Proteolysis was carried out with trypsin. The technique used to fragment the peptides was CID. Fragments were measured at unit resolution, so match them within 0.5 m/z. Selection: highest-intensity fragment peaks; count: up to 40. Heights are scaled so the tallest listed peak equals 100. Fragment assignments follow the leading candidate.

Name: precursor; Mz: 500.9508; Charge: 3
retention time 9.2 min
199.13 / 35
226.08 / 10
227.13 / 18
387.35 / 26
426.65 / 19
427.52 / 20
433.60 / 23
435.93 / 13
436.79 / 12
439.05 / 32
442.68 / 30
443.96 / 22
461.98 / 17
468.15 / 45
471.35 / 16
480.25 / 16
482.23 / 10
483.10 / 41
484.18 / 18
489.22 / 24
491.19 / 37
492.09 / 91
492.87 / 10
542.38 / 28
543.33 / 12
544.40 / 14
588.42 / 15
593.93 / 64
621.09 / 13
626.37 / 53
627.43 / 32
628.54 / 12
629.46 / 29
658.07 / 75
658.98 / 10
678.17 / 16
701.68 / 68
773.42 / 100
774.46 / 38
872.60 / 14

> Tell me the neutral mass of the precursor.
1499.831 Da, the result of (m/z minus 1.00728) times 3.

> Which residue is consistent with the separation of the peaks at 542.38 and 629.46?
The match is serine (S): gap 87.08, residue mass 87.03.

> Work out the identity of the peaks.
y5 at 542.38; y6 +S at 629.46; y10 2+ at 544.40; y11 2+ +V at 593.93; y12 2+ +K at 658.07; y12 3+ at 439.05; y13 2+ +S at 701.68; y13 3+ at 468.15; b8 at 872.60; b12 2+ at 621.09; b13 2+ +N at 678.17; b9 2+ or y9 2+ at 480.25

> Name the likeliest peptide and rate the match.
VSKVENSKSPALNK, almost certain, 99%